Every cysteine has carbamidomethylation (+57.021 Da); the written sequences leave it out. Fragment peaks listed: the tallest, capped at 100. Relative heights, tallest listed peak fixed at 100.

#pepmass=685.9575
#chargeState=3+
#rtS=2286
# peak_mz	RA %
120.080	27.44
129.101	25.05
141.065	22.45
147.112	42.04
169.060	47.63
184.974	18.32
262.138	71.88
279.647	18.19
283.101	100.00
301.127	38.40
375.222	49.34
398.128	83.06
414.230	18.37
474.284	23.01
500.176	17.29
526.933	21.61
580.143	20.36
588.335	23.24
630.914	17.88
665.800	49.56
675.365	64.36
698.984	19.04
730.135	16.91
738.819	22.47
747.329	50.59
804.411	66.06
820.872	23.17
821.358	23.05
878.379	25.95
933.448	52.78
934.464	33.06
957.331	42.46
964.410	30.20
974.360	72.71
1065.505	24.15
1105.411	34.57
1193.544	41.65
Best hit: EGNDFYHEMEESNVLDK, probability 99%
Modifications: none
Molecular formula: C87H126N22O34S
Mass error: -1.0 ppm
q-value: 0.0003
Precursor neutral mass: 2054.851 Da
Identified fragments: 147.112 y1 | 262.138 y2 | 375.222 y3 | 474.284 y4 | 588.335 y5 | 675.365 y6 | 804.411 y7 | 933.448 y8 | 1193.544 y10 | 665.800 y11^2 | 747.329 y12^2 | 820.872 y13^2 | 878.379 y14^2 | 129.101 y1-H2O | 738.819 y12-NH3^2 | 169.060 b2-H2O | 283.101 b3-H2O | 398.128 b4-H2O | 974.360 b8-H2O | 1105.411 b9-H2O | 301.127 int(YH) | 414.230 int(SNVL) | 120.080 immonium F

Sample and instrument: Protease used: trypsin. For these measurements the instrument was Orbitrap Exploris 480 and fragmentation was done by HCD.